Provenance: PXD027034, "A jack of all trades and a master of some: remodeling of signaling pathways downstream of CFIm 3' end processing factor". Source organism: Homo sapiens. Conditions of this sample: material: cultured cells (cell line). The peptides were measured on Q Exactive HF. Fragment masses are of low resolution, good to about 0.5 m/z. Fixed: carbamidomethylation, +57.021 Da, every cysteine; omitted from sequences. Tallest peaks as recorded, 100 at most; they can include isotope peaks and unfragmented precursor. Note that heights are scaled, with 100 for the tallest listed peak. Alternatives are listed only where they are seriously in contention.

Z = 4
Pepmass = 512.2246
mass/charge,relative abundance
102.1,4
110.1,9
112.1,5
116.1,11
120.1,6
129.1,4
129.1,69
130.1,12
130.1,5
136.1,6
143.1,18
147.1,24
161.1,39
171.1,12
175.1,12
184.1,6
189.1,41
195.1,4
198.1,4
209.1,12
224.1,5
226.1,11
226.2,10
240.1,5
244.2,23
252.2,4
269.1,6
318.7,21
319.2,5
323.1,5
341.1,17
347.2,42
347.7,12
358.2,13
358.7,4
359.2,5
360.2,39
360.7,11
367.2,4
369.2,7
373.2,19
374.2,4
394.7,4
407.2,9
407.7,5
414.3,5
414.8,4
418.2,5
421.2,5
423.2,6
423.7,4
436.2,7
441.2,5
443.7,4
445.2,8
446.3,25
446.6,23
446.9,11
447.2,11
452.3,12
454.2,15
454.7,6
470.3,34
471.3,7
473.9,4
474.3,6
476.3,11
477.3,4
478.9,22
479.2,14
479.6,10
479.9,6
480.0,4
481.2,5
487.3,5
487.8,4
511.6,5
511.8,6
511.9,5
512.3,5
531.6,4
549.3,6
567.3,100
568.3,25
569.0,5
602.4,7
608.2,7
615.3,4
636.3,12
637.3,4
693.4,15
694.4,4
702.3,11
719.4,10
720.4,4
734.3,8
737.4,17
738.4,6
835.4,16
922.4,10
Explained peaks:
* 175.1 = y1
* 360.7 = y9^3
* 244.2 = y2-H3PO4
* 341.1 = y3-H3PO4
* 421.2 = y3-H2O
* 358.2 = b3-NH3
* 470.3 = b4-H2O
* 129.1 = a1
* 347.2 = a3 or b10^3
* 110.1 = immonium H
Call: RM[Oxidation]ALVGGHEAHAPPS[Phospho]PS[Phospho]R (toss-up)
Observed mass: 2044.869 Da